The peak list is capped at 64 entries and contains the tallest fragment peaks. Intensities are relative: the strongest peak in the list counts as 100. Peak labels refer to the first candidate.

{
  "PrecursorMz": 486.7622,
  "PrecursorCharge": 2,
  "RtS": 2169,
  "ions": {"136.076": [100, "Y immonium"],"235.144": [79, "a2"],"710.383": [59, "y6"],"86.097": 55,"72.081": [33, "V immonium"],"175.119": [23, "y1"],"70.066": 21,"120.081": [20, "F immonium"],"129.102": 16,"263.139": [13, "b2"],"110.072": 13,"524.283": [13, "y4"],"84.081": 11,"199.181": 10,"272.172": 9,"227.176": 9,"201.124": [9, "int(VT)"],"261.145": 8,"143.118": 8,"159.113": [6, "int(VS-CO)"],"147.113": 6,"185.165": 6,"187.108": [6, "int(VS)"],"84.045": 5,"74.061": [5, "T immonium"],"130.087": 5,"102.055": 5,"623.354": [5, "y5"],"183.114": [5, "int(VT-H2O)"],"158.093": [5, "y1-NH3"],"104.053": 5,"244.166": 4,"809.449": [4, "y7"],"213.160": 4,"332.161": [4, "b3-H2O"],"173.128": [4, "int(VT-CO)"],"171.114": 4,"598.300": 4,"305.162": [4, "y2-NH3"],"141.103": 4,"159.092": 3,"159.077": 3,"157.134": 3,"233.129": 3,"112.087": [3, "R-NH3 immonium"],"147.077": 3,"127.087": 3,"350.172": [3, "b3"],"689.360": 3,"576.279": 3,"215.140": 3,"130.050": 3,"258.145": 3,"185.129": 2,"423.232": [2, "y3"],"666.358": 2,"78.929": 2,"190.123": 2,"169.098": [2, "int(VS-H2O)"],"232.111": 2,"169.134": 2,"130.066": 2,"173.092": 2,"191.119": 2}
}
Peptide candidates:
* YVSVTTFR 0.99
Mods: none
Explained intensity: 61%
Bond coverage: 6 of 7
Protein: PPOX class F420-dependent oxidoreductase (OGH68_30765, A0ABY6IEI8)
Protein positions: 11-18
Species: Streptomyces peucetius
Observed mass: 971.510 Da

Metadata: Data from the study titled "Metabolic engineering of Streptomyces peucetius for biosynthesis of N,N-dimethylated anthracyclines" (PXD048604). Source organism: Streptomyces peucetius subsp. caesius. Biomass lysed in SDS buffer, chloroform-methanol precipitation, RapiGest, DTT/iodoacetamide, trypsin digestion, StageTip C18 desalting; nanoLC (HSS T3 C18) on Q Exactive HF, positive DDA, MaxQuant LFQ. Enzymatic digestion was performed using trypsin. Instrument: Q Exactive HF, HCD.